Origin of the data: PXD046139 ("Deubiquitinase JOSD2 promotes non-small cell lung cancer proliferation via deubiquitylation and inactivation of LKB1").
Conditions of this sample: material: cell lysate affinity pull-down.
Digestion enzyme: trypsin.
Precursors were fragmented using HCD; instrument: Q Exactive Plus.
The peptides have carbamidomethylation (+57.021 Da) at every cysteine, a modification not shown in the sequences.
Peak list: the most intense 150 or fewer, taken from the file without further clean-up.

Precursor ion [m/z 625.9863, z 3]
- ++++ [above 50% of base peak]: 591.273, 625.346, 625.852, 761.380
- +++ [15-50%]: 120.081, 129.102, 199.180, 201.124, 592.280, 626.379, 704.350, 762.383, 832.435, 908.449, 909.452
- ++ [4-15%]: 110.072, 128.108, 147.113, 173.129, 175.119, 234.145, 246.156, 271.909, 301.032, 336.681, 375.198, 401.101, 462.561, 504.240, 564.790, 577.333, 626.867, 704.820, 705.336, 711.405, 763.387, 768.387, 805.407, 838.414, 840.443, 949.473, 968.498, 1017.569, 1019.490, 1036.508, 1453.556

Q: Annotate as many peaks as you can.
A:
m/z 175.119: y1+ +R
m/z 246.156: y2+ +A
m/z 375.198: y3+ +E
m/z 504.240: y4+ +E
m/z 591.273: y5+ +S
m/z 704.350: y6+ +I
m/z 761.380: y7+ +G
m/z 908.449: y8+ +F
m/z 1036.508: y9+ +Q
m/z 838.414: y15++
m/z 201.124: b2+ +VT
m/z 711.405: b7+
m/z 840.443: b8+ +E
m/z 968.498: b9+ +Q
m/z 1019.490: y9-NH3+
m/z 173.129: a2+
m/z 120.081: immonium F
m/z 592.280: y5+ 13C
m/z 762.383: y7+ 13C
m/z 763.387: y7+ 13C2
m/z 909.452: y8+ 13C

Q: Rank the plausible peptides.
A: VTGKDPLEQFGISEEAR - 99%

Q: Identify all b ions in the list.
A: b2, b7, b8 and b9.

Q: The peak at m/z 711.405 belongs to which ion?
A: m/z 711.405 is labelled b7+, which refers to the first 7 residues (VTGKDPL), charge 1+.

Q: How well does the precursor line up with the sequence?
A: By calculation the m/z is 625.9864, which means an error of -0.2 ppm.

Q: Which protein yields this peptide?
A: Pleckstrin homology domain-containing family J member 1 (PLEKHJ1, Q9NW61), residues 125 to 141.